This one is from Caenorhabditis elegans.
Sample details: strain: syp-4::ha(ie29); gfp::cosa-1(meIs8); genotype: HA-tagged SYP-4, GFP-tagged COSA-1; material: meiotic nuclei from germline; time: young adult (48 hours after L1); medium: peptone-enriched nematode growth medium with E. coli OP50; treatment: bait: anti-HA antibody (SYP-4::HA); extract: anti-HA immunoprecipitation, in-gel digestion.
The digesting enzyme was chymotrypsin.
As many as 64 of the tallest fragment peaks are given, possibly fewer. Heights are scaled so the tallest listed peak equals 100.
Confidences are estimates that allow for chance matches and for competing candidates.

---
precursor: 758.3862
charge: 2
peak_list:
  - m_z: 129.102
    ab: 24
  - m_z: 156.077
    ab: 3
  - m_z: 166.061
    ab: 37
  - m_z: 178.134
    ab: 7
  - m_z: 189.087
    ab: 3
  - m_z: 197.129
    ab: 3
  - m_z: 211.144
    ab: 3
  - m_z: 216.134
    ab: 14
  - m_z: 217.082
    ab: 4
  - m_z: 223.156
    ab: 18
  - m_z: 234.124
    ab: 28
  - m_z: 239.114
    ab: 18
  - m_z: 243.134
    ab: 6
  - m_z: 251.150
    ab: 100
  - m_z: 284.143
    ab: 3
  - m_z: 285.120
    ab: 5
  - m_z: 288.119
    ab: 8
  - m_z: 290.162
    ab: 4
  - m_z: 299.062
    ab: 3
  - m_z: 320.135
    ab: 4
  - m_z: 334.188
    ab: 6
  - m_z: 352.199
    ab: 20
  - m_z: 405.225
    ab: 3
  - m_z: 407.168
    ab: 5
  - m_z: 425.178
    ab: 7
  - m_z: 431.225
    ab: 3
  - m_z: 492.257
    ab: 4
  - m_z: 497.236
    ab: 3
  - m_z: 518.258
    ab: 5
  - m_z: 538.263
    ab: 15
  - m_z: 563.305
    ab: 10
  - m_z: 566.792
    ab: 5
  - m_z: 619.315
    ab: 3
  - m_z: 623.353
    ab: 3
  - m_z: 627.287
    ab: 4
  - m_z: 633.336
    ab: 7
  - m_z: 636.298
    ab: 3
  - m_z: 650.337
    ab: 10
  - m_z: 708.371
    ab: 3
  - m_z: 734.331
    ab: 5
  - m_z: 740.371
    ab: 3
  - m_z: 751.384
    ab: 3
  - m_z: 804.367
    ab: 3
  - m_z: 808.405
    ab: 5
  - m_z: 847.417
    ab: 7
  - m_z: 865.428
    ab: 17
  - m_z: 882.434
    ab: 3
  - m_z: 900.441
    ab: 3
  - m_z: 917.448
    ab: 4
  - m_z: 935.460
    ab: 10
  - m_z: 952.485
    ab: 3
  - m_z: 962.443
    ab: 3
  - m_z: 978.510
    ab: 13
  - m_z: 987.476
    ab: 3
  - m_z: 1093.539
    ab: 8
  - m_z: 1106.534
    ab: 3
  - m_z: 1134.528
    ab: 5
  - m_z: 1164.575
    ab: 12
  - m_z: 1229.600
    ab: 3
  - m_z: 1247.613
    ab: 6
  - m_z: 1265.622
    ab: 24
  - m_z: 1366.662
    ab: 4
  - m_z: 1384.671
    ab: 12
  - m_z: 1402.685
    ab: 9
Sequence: IHTADIGGTSKSSEL
Reliability: very strong
Modifications: none
Formula: C63H106N18O25
Calculated mass: 1514.7577 Da
Bonds covered: 11 of 14
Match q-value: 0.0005
Protein match: Isocitrate dehydrogenase [NAD] subunit, mitochondrial (idhg-1, Q20049)
Residues: 363-377
Species: Caenorhabditis elegans
Specificity: one end was not made by the enzyme
Interpreted peaks: TS internal = 189.087; SK internal = 216.134; SE internal = 217.082; a2 = 223.156; HT internal = 239.114; y2-H2O = 243.134; b2 = 251.150; TAD internal = 288.119; b3-H2O = 334.188; b3 = 352.199; b4-H2O = 405.225; HTAD internal = 425.178; b5 = 538.263; y5 = 563.305; b13-H2O^2 = 619.315; b6-H2O = 633.336; y6 = 650.337; b7 = 708.371; y7 = 751.384; y8 = 808.405; y9-H2O = 847.417; y9 = 865.428; b10-H2O = 935.460; y10 = 978.510; y11 = 1093.539; y12 = 1164.575; y13-H2O = 1247.613; y13 = 1265.622; b14-H2O = 1366.662; b14 = 1384.671; y14 = 1402.685